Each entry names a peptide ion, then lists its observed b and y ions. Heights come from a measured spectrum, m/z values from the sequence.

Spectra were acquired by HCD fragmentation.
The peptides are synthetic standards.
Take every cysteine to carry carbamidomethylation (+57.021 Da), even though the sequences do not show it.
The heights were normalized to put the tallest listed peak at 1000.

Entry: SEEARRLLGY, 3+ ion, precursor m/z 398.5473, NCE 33
MZ 182.081 INT 630 (y1)
MZ 217.082 INT 260 (b2)
MZ 239.103 INT 290 (y2)
MZ 365.186 INT 160 (b6++)
MZ 424.759 INT 400 (y7++)
MZ 478.270 INT 80 (b8++)
MZ 489.280 INT 1000 (y8++)
MZ 506.780 INT 160 (b9++)
MZ 553.801 INT 990 (y9++)

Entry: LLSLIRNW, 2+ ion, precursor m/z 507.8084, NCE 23
MZ 205.097 INT 40 (y1)
MZ 227.175 INT 670 (b2)
MZ 314.207 INT 120 (b3)
MZ 319.140 INT 30 (y2)
MZ 394.724 INT 60 (y6++)
MZ 427.292 INT 50 (b4)
MZ 451.266 INT 40 (y7++)
MZ 475.241 INT 120 (y3)
MZ 540.376 INT 20 (b5)
MZ 588.325 INT 210 (y4)
MZ 696.477 INT 30 (b6)
MZ 701.409 INT 100 (y5)
MZ 788.441 INT 1000 (y6)
MZ 810.520 INT 30 (b7)
MZ 901.525 INT 60 (y7)

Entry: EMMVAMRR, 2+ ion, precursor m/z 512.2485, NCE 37
MZ 175.119 INT 1000 (y1)
MZ 261.090 INT 820 (b2)
MZ 267.152 INT 80 (y4++)
MZ 316.687 INT 140 (y5++)
MZ 331.220 INT 40 (y2)
MZ 382.207 INT 360 (y6++)
MZ 392.131 INT 180 (b3)
MZ 447.727 INT 510 (y7++)
MZ 462.261 INT 70 (y3)
MZ 491.199 INT 30 (b4)
MZ 533.298 INT 290 (y4)
MZ 562.236 INT 20 (b5)
MZ 632.366 INT 220 (y5)
MZ 763.407 INT 200 (y6)
MZ 849.378 INT 140 (b7)
MZ 894.447 INT 20 (y7)

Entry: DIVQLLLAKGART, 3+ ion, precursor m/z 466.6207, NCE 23
MZ 229.118 INT 160 (b2)
MZ 328.187 INT 30 (b3)
MZ 358.724 INT 30 (y7++)
MZ 404.225 INT 10 (y4)
MZ 415.266 INT 30 (y8++)
MZ 471.808 INT 80 (y9++)
MZ 535.838 INT 280 (y10++)
MZ 585.372 INT 1000 (y11++)

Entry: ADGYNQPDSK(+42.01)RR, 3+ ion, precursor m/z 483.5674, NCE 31
MZ 175.119 INT 60 (y1)
MZ 187.071 INT 160 (b2)
MZ 244.093 INT 70 (b3)
MZ 294.682 INT 150 (y4++)
MZ 400.722 INT 220 (y6++)
MZ 464.752 INT 150 (y7++)
MZ 521.773 INT 580 (y8++)
MZ 588.358 INT 70 (y4)
MZ 603.305 INT 180 (y9++)
MZ 631.815 INT 1000 (y10++)
MZ 689.329 INT 340 (y11++)
MZ 800.437 INT 20 (y6)

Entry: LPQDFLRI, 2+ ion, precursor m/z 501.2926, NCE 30
MZ 211.144 INT 30 (b2)
MZ 288.203 INT 30 (y2)
MZ 396.224 INT 20 (y6++)
MZ 435.745 INT 20 (b7++)
MZ 444.751 INT 1000 (y7++)
MZ 548.355 INT 60 (y4)
MZ 663.382 INT 200 (y5)
MZ 791.441 INT 240 (y6)
MZ 888.494 INT 120 (y7)

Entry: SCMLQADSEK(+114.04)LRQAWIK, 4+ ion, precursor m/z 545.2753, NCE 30
MZ 147.113 INT 180 (y1)
MZ 248.070 INT 480 (b2)
MZ 260.197 INT 120 (y2)
MZ 379.110 INT 440 (b3)
MZ 401.240 INT 20 (y6++)
MZ 446.276 INT 40 (y3)
MZ 457.782 INT 60 (y7++)
MZ 458.261 INT 80 (y10+++)
MZ 492.194 INT 310 (b4)
MZ 496.604 INT 30 (y11+++)
MZ 520.283 INT 20 (y12+++)
MZ 562.969 INT 30 (y13+++)
MZ 578.851 INT 160 (y8++)
MZ 600.664 INT 50 (y14+++)
MZ 620.253 INT 100 (b5)
MZ 643.372 INT 170 (y9++)
MZ 644.344 INT 90 (y15+++)
MZ 645.372 INT 40 (y5)
MZ 686.888 INT 760 (y10++)
MZ 697.687 INT 40 (y16+++)
MZ 744.402 INT 740 (y11++)
MZ 779.920 INT 1000 (y12++)
MZ 843.950 INT 370 (y13++)
MZ 900.492 INT 130 (y14++)

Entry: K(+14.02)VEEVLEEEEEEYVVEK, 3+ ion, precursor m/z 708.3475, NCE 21
MZ 147.113 INT 260 (y1)
MZ 276.155 INT 610 (y2)
MZ 356.716 INT 140 (b6++)
MZ 371.229 INT 30 (b3)
MZ 375.224 INT 890 (y3)
MZ 421.237 INT 220 (b7++)
MZ 448.224 INT 50 (y7++)
MZ 474.292 INT 450 (y4)
MZ 485.758 INT 440 (b8++)
MZ 500.271 INT 50 (b4)
MZ 512.745 INT 130 (y8++)
MZ 550.280 INT 590 (b9++)
MZ 577.267 INT 110 (y9++)
MZ 599.340 INT 740 (b5)
MZ 614.801 INT 560 (b10++)
MZ 637.356 INT 710 (y5)
MZ 641.788 INT 120 (y10++)
MZ 679.322 INT 380 (b11++)
MZ 706.309 INT 120 (y11++)
MZ 712.424 INT 1000 (b6)
MZ 743.843 INT 770 (b12++)
MZ 762.851 INT 50 (y12++)
MZ 766.398 INT 620 (y6)
MZ 825.375 INT 680 (b13++)
MZ 841.467 INT 1000 (b7)
MZ 874.909 INT 570 (b14++)
MZ 895.441 INT 970 (y7)
MZ 924.443 INT 190 (b15++)
MZ 970.509 INT 760 (b8)
MZ 988.965 INT 100 (b16++)
MZ 1024.483 INT 760 (y8)
MZ 1099.552 INT 480 (b9)
MZ 1153.526 INT 400 (y9)
MZ 1228.594 INT 170 (b10)
MZ 1282.568 INT 190 (y10)
MZ 1411.611 INT 60 (y11)
MZ 1486.680 INT 50 (b12)

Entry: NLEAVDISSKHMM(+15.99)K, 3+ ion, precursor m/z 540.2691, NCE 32
MZ 147.113 INT 170 (y1)
MZ 228.134 INT 480 (b2)
MZ 294.148 INT 150 (y2)
MZ 357.177 INT 180 (b3)
MZ 425.189 INT 160 (y3)
MZ 428.214 INT 20 (b4)
MZ 432.707 INT 120 (y7++)
MZ 489.249 INT 310 (y8++)
MZ 546.762 INT 450 (y9++)
MZ 562.248 INT 230 (y4)
MZ 596.297 INT 380 (y10++)
MZ 631.815 INT 760 (y11++)
MZ 690.343 INT 80 (y5)
MZ 696.336 INT 1000 (y12++)
MZ 752.879 INT 90 (y13++)
MZ 777.375 INT 130 (y6)
MZ 864.407 INT 420 (y7)
MZ 977.491 INT 140 (y8)
MZ 1092.518 INT 220 (y9)
MZ 1191.586 INT 30 (y10)

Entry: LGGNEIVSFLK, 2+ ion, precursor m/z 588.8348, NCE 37
MZ 147.113 INT 580 (y1)
MZ 171.113 INT 540 (b2)
MZ 228.134 INT 190 (b3)
MZ 260.197 INT 720 (y2)
MZ 342.177 INT 90 (b4)
MZ 407.265 INT 370 (y3)
MZ 471.220 INT 230 (b5)
MZ 494.297 INT 1000 (y4)
MZ 584.304 INT 30 (b6)
MZ 593.366 INT 900 (y5)
MZ 683.372 INT 20 (b7)
MZ 706.450 INT 390 (y6)
MZ 835.492 INT 170 (y7)
MZ 917.473 INT 30 (b9)
MZ 949.535 INT 50 (y8)
MZ 1006.557 INT 120 (y9)
MZ 1063.578 INT 340 (y10)